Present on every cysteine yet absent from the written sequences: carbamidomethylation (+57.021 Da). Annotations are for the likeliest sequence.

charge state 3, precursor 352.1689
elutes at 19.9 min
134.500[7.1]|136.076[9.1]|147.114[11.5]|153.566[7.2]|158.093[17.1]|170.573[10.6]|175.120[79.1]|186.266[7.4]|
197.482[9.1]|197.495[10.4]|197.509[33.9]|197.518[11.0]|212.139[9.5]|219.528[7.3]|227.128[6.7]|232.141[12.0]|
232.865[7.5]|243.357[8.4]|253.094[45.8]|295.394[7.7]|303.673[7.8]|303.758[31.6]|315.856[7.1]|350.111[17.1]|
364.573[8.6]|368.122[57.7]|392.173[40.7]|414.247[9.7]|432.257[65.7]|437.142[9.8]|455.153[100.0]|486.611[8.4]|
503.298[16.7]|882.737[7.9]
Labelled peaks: 175.120 y1 +R, 432.257 y4 +GSI, 503.298 y5 +A, 253.094 b2 +DH, 368.122 b3 +D, 455.153 b4 +S, 158.093 y1-17, 414.247 y4-18, 350.111 b3-18, 437.142 b4-18
Candidate sequences:
- DHDSPAGSIR	near certain
Molecular formula: C42H67N15O17 | Theoretical neutral mass: 1053.4839 Da | Error: +0.9 ppm | Matched intensity: 59% | Bonds covered: 6 of 9 | Stretches of unproven order: D1-H2, G7-I9

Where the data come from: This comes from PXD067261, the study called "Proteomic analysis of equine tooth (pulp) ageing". The sample was taken from Equus caballus. Recorded for this sample: material: dental pulp of cheek tooth; extract: guanidine hydrochloride extract. Digestion: trypsin. The spectra were recorded on Q Exactive HF.